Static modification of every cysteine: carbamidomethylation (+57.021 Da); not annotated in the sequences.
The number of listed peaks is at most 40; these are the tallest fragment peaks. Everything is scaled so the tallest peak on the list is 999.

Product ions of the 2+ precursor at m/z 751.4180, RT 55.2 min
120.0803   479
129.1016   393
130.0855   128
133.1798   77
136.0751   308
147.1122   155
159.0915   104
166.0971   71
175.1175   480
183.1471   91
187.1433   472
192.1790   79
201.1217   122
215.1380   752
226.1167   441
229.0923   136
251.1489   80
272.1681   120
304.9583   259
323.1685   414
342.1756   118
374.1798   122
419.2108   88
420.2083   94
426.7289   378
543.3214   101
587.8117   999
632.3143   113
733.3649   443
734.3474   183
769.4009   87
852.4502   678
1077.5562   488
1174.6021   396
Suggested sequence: TLLPPQPPDVATPR (confidence 99%)
Mods: none | Elemental formula: C68H112N18O20 | Intensity explained: 61% | Bonds covered: 7 of 13 | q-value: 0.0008 | Organism: Mus musculus | Observed mass: 1500.821 Da
Identified fragments: y1 = 175.1175, a2 = 187.1433, b2 = 215.1380, int(PQ) = 226.1167, y2 = 272.1681, int(PPQ) = 323.1685, y8++ = 426.7289, y5 = 543.3214, y11++ = 587.8117, y8 = 852.4502, y10 = 1077.5562, y11 = 1174.6021

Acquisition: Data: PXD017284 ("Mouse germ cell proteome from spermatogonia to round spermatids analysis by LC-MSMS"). The sample analysed here came from Mus musculus. The sample: material: male germ cells; fraction: fraction 3. Proteins were cut into peptides with trypsin. Acquisition: HCD on Q Exactive HF.